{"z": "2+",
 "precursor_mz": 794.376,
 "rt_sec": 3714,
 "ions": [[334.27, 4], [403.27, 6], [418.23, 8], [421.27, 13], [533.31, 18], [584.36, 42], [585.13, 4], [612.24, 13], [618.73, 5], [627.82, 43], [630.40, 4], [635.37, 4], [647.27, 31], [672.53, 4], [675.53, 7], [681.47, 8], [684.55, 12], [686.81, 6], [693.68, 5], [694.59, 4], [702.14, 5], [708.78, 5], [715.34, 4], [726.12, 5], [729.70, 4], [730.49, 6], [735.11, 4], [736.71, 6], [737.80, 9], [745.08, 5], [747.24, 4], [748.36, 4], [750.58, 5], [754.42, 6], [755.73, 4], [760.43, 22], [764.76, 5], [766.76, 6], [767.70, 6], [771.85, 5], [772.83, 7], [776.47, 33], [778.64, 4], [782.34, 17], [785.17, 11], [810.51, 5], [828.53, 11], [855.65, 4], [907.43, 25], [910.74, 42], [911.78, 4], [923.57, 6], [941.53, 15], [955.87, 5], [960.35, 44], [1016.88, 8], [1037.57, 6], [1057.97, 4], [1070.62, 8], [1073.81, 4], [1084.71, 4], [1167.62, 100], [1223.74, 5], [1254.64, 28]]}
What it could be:
1) GYLSPYFINN(+0.98)QDR (0.80)
2) GYLSPYFINNQ(+0.98)DR (0.15)
Neutral mass: 1586.737 Da
Ion assignments for the first candidate: 418.23: y3 +QDR; 533.31: y4 +N(+0.98); 647.27: y5 +N; 760.43: y6 +I; 907.43: y7 +F; 1070.62: y8 +Y; 1167.62: y9 +P; 584.36: y9^2; 1254.64: y10 +S; 627.82: y10^2; 684.55: y11^2 +L; 334.27: b3 +GYL; 421.27: b4 +S; 681.47: b6 +PY; 828.53: b7 +F; 941.53: b8 +I; 630.40: y5-17; 403.27: b4-18; 810.51: b7-18; 923.57: b8-18; 1037.57: b9-18; 785.17: precursor-18^2

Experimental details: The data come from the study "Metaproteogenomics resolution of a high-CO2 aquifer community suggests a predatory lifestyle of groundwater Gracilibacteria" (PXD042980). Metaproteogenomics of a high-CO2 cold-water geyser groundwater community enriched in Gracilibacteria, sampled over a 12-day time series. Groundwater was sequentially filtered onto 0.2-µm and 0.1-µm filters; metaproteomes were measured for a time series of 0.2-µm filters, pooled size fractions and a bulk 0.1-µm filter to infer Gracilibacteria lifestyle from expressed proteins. Proteolysis: trypsin. Mass spectrometer: LTQ Orbitrap Elite. Fragmentation method: CID. MS2 resolution: low (0.5 m/z tolerance).